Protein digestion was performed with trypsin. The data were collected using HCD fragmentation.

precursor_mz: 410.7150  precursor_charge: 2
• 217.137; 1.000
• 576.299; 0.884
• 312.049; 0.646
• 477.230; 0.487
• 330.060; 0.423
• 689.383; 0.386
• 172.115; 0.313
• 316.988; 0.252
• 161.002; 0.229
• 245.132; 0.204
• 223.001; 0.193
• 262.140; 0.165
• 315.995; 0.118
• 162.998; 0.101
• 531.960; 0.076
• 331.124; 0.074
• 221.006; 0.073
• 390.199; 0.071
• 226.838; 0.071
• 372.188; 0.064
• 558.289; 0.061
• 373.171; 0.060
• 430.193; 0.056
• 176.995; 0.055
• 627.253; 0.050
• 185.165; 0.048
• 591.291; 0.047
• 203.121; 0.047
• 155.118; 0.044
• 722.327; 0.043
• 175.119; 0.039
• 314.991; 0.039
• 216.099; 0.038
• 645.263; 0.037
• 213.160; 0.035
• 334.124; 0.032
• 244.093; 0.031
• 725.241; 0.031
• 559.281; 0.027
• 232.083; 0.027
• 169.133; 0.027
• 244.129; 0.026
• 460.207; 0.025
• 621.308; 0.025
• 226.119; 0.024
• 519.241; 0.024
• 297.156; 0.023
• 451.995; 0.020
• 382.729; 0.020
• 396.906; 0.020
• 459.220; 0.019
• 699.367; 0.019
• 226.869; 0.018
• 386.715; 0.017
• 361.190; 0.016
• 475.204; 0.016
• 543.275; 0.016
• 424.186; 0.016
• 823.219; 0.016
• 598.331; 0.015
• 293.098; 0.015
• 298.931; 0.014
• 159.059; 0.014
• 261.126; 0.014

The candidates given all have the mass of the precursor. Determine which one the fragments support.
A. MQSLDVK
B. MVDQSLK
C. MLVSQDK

Answer C: MLVSQDK. Matched b and y ions: 1 for A, 1 for B and 6 for C.

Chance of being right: 0.99
Marked peaks:
* 217.137 = a2
* 576.299 = y5
* 477.230 = y4
* 689.383 = y6
* 245.132 = b2
* 262.140 = y2
* 331.124 = internal SQD
* 390.199 = y3
* 372.188 = y3-H2O
* 558.289 = y5-H2O
* 373.171 = y3-NH3
* 430.193 = internal VSQD
* 185.165 = internal LV-CO
* 216.099 = internal SQ
* 213.160 = internal LV
* 244.093 = internal QD
* 244.129 = y2-H2O
* 460.207 = y4-NH3
* 459.220 = y4-H2O